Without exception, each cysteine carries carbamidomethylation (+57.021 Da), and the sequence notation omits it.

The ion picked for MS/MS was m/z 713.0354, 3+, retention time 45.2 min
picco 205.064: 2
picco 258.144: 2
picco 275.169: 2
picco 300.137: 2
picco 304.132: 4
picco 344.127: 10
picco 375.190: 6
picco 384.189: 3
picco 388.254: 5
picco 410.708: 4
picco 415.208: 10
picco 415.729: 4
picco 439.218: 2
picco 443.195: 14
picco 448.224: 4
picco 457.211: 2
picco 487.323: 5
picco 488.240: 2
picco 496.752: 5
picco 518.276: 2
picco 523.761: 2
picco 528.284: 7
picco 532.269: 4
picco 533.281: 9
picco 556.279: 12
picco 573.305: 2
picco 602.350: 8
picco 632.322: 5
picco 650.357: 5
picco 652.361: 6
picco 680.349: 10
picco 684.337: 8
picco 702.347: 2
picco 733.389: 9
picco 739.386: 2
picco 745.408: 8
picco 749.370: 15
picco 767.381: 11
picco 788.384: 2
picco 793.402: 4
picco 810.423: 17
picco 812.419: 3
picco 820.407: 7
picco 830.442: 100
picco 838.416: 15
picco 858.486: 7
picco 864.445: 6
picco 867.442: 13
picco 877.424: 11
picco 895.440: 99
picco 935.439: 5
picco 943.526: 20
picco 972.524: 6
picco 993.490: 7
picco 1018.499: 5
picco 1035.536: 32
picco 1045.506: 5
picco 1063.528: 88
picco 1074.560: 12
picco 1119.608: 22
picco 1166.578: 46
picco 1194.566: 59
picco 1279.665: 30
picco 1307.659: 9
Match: RVYNFSAGPAMLPMDVLQK, 99%
PTMs: none
Chemical formula: C96H153N25O26S2
Calculated monoisotopic mass: 2136.0860 Da
Intensity explained: 85%
Bond coverage: 14 of 18
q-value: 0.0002
Source protein: Phosphoserine aminotransferase (PPAR00522_LOCUS22059, A0A7S0VRF6)
Location: 37-55
Measured neutral mass: 2136.084 Da
Peak labels: y_2-NH3 at 258.144 | y_2 at 275.169 | internal PAM at 300.137 | internal PMD at 344.127 | b_6-H2O++ at 375.190 | y_3 at 388.254 | b_7-H2O++ at 410.708 | y_7++ at 415.729 | b_8-H2O++ at 439.218 | internal PMDV at 443.195 | b_8++ at 448.224 | internal LPMD at 457.211 | y_4 at 487.323 | b_9-NH3++ at 488.240 | b_9++ at 496.752 | b_10++ at 532.269 | b_4 at 533.281 | internal PMDVL at 556.279 | y_10++ at 573.305 | y_5 at 602.350 | b_5 at 680.349 | internal PMDVLQ at 684.337 | y_6 at 733.389 | a_6 at 739.386 | b_6-H2O at 749.370 | b_6 at 767.381 | a_7 at 810.423 | b_7-H2O at 820.407 | y_7 at 830.442 | b_7 at 838.416 | a_8 at 867.442 | b_8-H2O at 877.424 | b_8 at 895.440 | y_8 at 943.526 | a_10 at 1035.536 | b_10 at 1063.528 | y_9 at 1074.560 | a_11 at 1166.578 | b_11 at 1194.566 | a_12 at 1279.665 | b_12 at 1307.659

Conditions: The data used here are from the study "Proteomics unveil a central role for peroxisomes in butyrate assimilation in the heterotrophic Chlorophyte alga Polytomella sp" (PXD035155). In terms of species, the sample is from Polytomella sp. SAG 198.80. Sample details: strain: SAG 198.80; material: cells; medium: HBP medium with butyrate (1 gC/L); time: exponential growth phase. The digestion used trypsin. Spectra were acquired on Q Exactive HF.